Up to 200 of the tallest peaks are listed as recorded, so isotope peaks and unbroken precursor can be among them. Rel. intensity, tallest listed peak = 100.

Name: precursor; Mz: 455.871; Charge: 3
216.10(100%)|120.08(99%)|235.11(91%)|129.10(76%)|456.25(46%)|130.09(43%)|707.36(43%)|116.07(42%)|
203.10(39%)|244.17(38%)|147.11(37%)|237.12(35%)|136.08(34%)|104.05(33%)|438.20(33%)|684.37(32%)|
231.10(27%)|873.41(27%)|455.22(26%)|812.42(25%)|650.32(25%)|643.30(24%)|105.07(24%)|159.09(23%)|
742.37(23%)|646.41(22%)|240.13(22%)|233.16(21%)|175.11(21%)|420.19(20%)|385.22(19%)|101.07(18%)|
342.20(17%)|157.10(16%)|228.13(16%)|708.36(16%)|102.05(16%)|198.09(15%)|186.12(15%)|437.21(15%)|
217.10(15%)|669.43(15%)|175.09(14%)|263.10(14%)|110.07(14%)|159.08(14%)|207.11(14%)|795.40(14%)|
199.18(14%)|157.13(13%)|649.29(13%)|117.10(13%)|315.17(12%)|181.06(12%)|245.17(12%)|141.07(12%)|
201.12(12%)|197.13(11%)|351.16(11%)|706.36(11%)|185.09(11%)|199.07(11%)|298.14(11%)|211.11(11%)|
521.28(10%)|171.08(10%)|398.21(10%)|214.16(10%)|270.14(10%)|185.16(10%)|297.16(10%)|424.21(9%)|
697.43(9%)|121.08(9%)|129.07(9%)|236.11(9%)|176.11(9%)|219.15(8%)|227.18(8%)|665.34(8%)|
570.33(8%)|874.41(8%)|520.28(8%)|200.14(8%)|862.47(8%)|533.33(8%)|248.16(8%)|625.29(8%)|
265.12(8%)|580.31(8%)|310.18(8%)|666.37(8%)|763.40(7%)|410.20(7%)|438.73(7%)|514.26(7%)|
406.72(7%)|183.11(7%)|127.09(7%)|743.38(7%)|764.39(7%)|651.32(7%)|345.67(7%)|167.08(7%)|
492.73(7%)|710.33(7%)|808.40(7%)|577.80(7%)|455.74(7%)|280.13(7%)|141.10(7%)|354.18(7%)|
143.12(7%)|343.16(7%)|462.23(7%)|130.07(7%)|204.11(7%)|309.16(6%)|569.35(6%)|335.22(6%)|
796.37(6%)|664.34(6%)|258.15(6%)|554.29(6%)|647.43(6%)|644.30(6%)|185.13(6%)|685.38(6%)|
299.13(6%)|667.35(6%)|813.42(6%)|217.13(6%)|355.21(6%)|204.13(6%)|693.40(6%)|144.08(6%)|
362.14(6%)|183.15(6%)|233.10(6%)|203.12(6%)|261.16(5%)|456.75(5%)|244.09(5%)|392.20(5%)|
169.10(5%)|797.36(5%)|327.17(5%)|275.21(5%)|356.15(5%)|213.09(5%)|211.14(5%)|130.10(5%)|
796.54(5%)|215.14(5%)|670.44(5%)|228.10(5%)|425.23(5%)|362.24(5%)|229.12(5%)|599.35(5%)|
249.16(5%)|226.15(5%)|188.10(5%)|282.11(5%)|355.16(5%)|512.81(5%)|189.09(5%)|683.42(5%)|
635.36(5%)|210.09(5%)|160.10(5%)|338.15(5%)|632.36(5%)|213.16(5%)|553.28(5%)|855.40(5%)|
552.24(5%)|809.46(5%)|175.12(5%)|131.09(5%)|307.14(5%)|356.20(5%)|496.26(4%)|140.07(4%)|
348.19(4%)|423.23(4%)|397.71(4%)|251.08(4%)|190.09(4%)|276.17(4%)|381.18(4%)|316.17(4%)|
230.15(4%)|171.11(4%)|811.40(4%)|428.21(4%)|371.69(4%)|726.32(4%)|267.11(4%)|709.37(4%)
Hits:
* DFTEMVEEHTK (0.99)
Modifications: none
Chemical formula: C58H88N14O22S
Bond coverage: 8 of 10
Precursor neutral mass: 1364.591 Da
Order not shown by the fragments: D1-F2, T3-E4
Fragment assignments:
120.08	Imm-F
235.11	a2
129.10	y1-H2O
130.09	y1-NH3
116.07	y2-NH3^2
147.11	y1
104.05	Imm-M
873.41	y7
643.30	y5
742.37	y6
385.22	y3
102.05	Imm-E
437.21	y7^2
263.10	b2
110.07	Imm-H
121.08	Imm-F 13C
236.11	a2 13C
874.41	y7 13C
248.16	y2
625.29	y5-H2O
514.26	y4
743.38	y6 13C
492.73	y8-H2O^2
644.30	y5 13C
362.14	internal TEM
130.10	y1-H2O 13C
855.40	y7-H2O
131.09	y1-NH3 13C
230.15	y2-H2O
371.69	y6^2

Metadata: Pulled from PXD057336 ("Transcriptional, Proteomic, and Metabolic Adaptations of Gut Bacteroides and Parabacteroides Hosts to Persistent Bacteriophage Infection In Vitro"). Digestion was done with trypsin. Instrument: Orbitrap Exploris 480, HCD.